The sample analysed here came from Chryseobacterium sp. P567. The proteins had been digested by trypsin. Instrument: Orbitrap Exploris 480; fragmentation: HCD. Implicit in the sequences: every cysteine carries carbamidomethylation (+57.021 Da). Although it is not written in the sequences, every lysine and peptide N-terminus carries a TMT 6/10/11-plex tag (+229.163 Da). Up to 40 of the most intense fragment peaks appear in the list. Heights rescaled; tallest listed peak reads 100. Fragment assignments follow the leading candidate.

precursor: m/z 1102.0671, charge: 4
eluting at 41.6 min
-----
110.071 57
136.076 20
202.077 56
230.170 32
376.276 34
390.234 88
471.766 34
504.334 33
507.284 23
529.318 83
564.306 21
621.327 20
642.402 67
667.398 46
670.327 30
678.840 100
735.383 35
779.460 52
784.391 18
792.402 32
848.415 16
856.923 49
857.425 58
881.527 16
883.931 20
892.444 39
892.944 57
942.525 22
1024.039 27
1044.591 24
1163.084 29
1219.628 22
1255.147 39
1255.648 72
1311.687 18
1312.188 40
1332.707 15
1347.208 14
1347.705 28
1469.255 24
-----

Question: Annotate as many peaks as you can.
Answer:
  376.276 y1 +K
  504.334 y2 +Q
  667.398 y3 +Y
  881.527 y5 +TL
  1044.591 y6 +Y
  1024.039 y13²⁺
  1163.084 y15²⁺ +YD
  1219.628 y16²⁺ +I
  1255.147 y17²⁺ +A
  1311.687 y18²⁺ +I
  1347.208 y19²⁺ +A
  529.318 b3 +LAD
  642.402 b4 +I
  779.460 b5 +H
  390.234 b5²⁺
  942.525 b6 +Y
  471.766 b6²⁺
  507.284 b7²⁺ +A
  564.306 b8²⁺ +N
  621.327 b9²⁺ +N
  678.840 b10²⁺ +D
  735.383 b11²⁺ +L
  792.402 b12²⁺ +N
  856.923 b13²⁺ +E
  892.444 b14²⁺ +A
  670.327 b10-NH3²⁺
  848.415 b13-NH3²⁺
  883.931 b14-NH3²⁺
  110.071 immonium H
  136.076 immonium Y
  230.170 cleaved tag
  857.425 b13²⁺ iso1
  892.944 b14²⁺ iso1
  1255.648 y17²⁺ iso1
  1312.188 y18²⁺ iso1
  1347.705 y19²⁺ iso1

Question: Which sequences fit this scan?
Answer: {"LADIHYANNDLNEAIAIYDKNEDATDYTLYQK": "99%"}

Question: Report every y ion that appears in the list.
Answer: y1, y2, y3, y5, y6, y13, y15, y16, y17, y18 and y19.

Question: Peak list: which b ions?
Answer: b3, b4, b5, b6, b7, b8, b9, b10, b11, b12, b13 and b14.

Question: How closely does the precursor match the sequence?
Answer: Theory gives m/z 1102.0665; the error is then +0.5 ppm.